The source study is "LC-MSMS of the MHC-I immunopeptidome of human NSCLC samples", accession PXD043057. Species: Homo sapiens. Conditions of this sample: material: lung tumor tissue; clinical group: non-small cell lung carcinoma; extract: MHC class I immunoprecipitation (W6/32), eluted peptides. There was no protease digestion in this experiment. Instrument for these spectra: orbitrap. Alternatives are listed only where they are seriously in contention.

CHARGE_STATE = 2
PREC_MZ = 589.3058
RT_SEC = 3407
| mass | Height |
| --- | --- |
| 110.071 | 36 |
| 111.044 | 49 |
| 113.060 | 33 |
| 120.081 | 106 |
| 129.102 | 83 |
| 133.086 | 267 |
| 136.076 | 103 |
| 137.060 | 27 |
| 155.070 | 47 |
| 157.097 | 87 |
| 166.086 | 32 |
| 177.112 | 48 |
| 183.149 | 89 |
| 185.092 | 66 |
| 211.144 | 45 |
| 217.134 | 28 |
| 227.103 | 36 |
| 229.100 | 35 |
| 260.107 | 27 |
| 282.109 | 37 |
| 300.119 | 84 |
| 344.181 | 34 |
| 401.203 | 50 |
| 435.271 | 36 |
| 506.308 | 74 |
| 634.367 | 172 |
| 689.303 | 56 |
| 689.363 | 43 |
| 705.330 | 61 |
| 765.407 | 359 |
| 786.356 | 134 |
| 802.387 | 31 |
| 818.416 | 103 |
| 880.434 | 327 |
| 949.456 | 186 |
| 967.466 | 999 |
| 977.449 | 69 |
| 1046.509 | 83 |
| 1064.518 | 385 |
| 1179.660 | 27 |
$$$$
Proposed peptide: LPSDMQARIF (0.99)
PTMs: none; Chemical formula: C52H84N14O15S; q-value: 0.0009; Taxon: Homo sapiens; Order not fixed by the main ion series: R8-I9
Assigned peaks:
- imm(F), 120.081
- PS-CO internal, 157.097
- y1, 166.086
- a2, 183.149
- PS internal, 185.092
- b2, 211.144
- MQ internal, 260.107
- PSD-H2O internal, 282.109
- PSD internal, 300.119
- y3, 435.271
- y4, 506.308
- y5, 634.367
- y6, 765.407
- y7, 880.434
- y8-H2O, 949.456
- y8, 967.466
- y9-H2O, 1046.509
- y9, 1064.518